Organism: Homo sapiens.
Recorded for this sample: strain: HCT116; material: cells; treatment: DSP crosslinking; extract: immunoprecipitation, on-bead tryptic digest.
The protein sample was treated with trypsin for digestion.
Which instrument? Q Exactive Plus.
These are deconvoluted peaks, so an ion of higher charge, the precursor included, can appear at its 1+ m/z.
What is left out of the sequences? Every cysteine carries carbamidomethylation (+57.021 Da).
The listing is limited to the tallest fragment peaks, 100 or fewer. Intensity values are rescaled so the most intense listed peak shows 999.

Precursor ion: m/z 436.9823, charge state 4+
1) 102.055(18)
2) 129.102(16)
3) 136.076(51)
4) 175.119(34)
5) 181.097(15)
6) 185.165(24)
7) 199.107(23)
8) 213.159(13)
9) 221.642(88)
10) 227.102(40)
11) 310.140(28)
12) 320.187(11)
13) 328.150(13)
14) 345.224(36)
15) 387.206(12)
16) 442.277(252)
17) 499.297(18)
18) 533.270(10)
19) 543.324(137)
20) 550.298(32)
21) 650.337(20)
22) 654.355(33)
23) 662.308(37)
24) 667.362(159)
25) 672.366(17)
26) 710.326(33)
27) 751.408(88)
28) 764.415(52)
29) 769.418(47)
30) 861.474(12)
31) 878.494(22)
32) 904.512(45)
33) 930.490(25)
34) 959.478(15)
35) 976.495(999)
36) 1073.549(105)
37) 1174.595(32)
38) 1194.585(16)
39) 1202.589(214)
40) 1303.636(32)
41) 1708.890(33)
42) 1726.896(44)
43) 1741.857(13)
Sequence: RREPGAPPDPETPAVR
Estimated confidence: firm, 99%
Mods: none | Explained intensity: 84% | Bonds covered: 9 of 15 | From protein: Rho guanine nucleotide exchange factor 10 (ARHGEF10, O15013) | Protein positions: 969-984 | Species: Homo sapiens | Residues the ladder does not order: R1-A6, A14-V15
Marked peaks:
ion	m/z
y1	175.119
y3	345.224
y4	442.277
y4^2	221.642
y5	543.324
y6	672.366
y7	769.418
b6	667.362
b7	764.415
b8	861.474
b9	976.495
b10	1073.549
b11	1202.589
b12	1303.636
y6-H2O	654.355
y7-H2O	751.408
b6-NH3	650.337
a11	1174.595
internal TP-H2O	181.097
internal TP	199.107
internal EP	227.102
internal PPD	310.140
internal PET	328.150
imm E	102.055